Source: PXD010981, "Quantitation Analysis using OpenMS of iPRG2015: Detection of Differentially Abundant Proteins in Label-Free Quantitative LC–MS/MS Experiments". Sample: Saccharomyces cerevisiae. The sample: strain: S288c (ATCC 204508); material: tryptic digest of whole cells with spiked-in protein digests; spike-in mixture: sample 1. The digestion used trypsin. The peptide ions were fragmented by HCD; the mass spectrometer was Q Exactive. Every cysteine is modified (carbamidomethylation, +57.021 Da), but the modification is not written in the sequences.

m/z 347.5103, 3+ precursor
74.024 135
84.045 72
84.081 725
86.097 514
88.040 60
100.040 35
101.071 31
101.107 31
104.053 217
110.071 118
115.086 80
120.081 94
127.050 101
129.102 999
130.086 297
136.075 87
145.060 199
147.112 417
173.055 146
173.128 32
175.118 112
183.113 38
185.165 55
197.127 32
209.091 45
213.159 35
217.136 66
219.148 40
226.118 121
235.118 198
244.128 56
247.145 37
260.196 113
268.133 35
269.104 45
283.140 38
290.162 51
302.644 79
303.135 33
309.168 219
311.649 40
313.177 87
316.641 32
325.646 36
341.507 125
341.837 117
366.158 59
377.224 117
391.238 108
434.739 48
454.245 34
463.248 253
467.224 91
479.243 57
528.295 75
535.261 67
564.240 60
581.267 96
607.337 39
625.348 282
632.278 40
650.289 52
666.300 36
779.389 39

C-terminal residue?
That is lysine (K).

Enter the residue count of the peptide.
9 residues long.

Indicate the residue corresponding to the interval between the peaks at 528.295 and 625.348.
Difference 97.053, in line with proline (P) (residue mass 97.053).

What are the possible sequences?
N(deam)GDKPHMLK [99%]

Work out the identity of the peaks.
  84.081 K-NH3 immonium
  86.097 L/I immonium
  88.040 a1
  101.107 K immonium
  104.053 M immonium
  110.071 H immonium
  129.102 y1-H2O
  130.086 y1-NH3
  145.060 a2
  147.112 y1
  173.055 b2
  235.118 PH internal
  244.128 DK internal
  260.196 y2
  269.104 HM internal
  290.162 y7³⁺
  309.168 y8³⁺
  313.177 y5²⁺
  316.641 b6-H2O²⁺
  325.646 b6²⁺
  341.507 prec-H2O³⁺
  341.837 prec-NH3³⁺
  366.158 PHM internal
  377.224 y6²⁺
  391.238 y3
  434.739 y7²⁺
  454.245 y8-H2O²⁺
  463.248 y8²⁺
  479.243 PHML internal
  528.295 y4
  625.348 y5
  632.278 b6-H2O
  650.289 b6